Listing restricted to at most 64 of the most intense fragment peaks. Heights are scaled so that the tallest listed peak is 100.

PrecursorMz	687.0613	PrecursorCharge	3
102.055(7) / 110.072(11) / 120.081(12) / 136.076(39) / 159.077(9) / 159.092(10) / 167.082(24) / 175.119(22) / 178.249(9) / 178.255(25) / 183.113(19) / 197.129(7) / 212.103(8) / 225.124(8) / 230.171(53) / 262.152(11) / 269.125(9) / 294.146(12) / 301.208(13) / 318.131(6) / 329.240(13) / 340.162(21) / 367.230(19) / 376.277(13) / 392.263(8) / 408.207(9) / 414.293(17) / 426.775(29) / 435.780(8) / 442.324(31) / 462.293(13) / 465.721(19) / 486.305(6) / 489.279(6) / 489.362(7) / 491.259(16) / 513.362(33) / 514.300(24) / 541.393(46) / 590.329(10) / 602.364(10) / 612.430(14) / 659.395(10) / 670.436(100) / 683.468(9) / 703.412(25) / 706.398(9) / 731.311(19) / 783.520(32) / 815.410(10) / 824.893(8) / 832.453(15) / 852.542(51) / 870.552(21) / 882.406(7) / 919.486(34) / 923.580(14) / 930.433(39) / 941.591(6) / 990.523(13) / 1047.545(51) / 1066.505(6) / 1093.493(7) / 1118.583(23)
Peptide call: (tmt)-VLVELSAAGASETLQVSR (secure, 99%)
Modified residues: a TMT 6/10/11-plex tag on the N-terminus
Chemical formula: C86[13C]4H156N23[15N]O30
Matched intensity: 50%
Backbone bonds with an ion: 16 of 17
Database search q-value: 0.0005
Protein's organism: Desulfitobacterium hafniense
Peak assignments: imm(E) (102.055) | int(SA) (159.077) | y1 (175.119) | intact tag (230.171) | y2 (262.152) | int(SET) (318.131) | b1 (329.240) | b2 (442.324) | y4 (489.279) | b3 (541.393) | y5 (602.364) | b4 (670.436) | y6 (703.412) | b5 (783.520) | y7 (832.453) | b6-H2O (852.542) | b6 (870.552) | y8 (919.486) | b7-H2O (923.580) | b7 (941.591) | y9 (990.523) | y10 (1047.545) | y11 (1118.583)

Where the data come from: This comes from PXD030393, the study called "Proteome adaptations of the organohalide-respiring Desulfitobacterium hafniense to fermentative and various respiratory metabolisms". The sample was prepared from Desulfitobacterium hafniense DCB-2. Experimental condition: strain: DCB-2; material: cells; extract: OFF-Gel peptide fraction; fraction: 02. The digestion used trypsin. MS2 spectra: HCD, acquired on Orbitrap Fusion Lumos.